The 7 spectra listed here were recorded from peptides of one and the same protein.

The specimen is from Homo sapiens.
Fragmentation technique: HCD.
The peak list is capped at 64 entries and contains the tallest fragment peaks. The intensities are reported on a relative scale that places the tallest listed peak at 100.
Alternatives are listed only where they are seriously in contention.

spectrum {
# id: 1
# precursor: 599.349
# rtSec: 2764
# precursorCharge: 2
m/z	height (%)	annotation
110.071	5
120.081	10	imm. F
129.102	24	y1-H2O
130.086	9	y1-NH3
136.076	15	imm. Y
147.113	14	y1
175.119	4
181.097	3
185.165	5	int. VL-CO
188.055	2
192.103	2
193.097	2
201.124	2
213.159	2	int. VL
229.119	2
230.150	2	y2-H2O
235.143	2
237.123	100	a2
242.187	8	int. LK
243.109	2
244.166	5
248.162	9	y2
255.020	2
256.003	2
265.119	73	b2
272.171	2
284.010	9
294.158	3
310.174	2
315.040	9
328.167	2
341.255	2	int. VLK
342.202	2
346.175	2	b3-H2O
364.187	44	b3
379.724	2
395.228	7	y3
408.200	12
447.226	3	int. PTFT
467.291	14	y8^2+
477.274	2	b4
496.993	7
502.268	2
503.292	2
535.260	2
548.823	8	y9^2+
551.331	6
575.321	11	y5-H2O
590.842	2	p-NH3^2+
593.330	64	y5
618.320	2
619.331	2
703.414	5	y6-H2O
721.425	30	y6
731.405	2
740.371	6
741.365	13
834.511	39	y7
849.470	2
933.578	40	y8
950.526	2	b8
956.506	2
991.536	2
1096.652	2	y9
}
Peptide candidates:
1. TYVLKPTFTK (99%)

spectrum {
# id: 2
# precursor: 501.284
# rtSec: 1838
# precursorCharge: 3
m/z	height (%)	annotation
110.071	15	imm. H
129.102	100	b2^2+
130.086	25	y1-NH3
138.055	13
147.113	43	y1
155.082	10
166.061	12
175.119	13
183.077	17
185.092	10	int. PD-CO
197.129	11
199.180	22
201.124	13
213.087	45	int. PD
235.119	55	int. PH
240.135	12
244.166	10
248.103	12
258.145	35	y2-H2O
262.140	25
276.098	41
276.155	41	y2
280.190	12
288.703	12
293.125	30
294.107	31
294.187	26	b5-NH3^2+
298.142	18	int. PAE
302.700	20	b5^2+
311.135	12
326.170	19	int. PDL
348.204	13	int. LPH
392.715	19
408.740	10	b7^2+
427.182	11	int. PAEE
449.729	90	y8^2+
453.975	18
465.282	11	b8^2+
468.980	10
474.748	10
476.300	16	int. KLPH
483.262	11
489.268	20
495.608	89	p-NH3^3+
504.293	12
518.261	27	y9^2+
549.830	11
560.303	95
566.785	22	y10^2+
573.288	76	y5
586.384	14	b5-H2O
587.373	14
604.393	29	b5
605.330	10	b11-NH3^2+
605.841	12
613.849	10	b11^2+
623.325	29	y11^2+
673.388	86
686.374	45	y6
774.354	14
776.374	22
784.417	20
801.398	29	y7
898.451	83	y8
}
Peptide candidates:
1. KKLPHPDLPAEEK (99%)

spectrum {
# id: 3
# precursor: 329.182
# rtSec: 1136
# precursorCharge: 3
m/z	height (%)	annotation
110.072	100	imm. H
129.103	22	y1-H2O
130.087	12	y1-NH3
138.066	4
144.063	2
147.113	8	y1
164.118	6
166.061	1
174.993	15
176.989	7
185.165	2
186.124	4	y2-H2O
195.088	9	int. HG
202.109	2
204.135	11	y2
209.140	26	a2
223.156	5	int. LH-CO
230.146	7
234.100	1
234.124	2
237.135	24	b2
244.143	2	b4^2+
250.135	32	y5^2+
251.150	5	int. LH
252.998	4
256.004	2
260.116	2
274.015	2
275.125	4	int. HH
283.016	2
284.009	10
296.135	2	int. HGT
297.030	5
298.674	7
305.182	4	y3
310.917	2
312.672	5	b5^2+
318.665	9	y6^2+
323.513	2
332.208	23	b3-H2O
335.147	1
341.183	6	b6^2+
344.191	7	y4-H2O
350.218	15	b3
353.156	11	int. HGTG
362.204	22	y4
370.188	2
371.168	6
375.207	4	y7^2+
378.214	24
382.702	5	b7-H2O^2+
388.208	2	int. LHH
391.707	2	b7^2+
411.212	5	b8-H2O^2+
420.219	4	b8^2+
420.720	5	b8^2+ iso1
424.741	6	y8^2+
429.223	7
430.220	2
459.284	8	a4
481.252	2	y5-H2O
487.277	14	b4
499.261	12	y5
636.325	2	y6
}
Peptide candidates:
1. HVLHHGTGK (99%)

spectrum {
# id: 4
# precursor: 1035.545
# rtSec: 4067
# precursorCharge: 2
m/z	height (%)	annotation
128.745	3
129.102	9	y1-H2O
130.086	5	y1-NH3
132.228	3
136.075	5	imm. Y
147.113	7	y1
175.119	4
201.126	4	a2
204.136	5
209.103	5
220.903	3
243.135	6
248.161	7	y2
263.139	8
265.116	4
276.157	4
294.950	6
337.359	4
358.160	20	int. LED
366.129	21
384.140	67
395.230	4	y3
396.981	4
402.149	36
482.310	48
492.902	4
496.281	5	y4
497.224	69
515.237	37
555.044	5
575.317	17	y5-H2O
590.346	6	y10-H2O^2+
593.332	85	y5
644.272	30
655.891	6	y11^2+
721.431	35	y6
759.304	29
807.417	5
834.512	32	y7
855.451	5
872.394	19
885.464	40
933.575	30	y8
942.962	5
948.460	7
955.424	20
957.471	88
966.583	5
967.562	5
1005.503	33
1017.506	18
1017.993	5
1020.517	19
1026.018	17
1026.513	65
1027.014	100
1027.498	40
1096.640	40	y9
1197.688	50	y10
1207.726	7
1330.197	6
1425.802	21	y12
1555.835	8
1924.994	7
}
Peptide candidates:
1. IDSSLEDITYVLKPTFTK (90%)

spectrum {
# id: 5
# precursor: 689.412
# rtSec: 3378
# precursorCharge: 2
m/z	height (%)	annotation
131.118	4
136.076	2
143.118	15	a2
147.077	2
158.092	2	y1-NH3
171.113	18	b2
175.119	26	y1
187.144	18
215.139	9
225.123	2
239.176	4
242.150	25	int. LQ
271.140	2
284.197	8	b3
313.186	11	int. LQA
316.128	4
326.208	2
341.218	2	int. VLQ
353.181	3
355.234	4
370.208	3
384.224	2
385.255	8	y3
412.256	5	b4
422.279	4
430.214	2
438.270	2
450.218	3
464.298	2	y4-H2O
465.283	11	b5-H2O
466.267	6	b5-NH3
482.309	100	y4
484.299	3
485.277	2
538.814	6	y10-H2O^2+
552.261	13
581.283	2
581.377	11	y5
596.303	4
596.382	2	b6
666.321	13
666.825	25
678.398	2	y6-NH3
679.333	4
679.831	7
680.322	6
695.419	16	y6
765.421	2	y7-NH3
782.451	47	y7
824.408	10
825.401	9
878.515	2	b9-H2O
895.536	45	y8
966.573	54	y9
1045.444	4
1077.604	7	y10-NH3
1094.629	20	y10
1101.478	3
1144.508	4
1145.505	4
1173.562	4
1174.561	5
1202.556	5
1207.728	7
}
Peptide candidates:
1. AVLQALSNVPPLR (99%)

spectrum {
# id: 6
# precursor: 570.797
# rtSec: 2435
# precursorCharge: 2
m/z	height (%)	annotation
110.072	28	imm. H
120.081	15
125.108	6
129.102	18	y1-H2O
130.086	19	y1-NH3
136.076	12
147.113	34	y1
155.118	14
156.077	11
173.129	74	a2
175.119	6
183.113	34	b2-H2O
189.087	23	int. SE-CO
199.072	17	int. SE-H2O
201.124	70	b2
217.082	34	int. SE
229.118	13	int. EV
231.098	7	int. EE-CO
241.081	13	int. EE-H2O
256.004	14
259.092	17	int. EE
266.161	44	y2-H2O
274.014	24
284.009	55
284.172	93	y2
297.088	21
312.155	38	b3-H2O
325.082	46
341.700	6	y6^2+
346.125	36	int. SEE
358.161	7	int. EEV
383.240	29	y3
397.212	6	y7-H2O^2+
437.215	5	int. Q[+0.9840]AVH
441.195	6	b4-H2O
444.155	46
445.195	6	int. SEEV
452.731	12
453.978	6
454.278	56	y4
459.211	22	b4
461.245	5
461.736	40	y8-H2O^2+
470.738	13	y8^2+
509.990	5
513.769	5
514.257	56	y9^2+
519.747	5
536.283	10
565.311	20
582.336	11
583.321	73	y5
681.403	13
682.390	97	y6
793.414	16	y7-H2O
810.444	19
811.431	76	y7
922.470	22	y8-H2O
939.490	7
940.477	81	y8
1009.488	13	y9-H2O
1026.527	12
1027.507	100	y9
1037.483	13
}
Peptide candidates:
1. LSEEVQ[+0.9840]AVHK (99%)

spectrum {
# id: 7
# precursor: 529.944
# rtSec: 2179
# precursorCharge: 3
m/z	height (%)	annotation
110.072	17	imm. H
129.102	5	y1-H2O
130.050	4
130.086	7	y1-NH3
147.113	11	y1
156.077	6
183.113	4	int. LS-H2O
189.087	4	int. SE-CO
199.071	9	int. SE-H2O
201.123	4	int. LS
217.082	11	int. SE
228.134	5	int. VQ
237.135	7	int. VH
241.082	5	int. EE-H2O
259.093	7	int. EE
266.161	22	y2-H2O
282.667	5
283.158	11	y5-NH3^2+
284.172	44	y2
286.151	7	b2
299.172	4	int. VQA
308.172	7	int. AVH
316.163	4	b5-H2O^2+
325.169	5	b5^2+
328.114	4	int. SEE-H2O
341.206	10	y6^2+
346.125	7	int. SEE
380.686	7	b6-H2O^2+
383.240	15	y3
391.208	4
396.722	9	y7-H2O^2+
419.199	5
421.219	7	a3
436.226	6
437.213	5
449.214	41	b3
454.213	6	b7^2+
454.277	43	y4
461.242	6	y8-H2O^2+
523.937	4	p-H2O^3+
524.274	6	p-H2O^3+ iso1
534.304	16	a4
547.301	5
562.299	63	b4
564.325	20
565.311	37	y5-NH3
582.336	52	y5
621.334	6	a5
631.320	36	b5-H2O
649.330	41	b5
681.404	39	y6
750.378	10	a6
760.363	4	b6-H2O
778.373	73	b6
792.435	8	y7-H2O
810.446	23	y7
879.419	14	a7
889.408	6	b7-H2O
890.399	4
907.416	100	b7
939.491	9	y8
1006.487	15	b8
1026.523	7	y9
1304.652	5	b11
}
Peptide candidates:
1. REYLSEEVQAVHK (99%)

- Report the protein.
  Ubiquitin carboxyl-terminal hydrolase 39 (USP39, Q53GS9).

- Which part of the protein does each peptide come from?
  IDSSLEDITYVLKPTFTK (182-199), TYVLKPTFTK (190-199), AVLQALSNVPPLR (238-250), KKLPHPDLPAEEK (358-370), REYLSEEVQAVHK (481-493), LSEEVQAVHK (484-493), HVLHHGTGK (517-525).

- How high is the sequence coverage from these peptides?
  That is 66 of 565 residues, so 12%.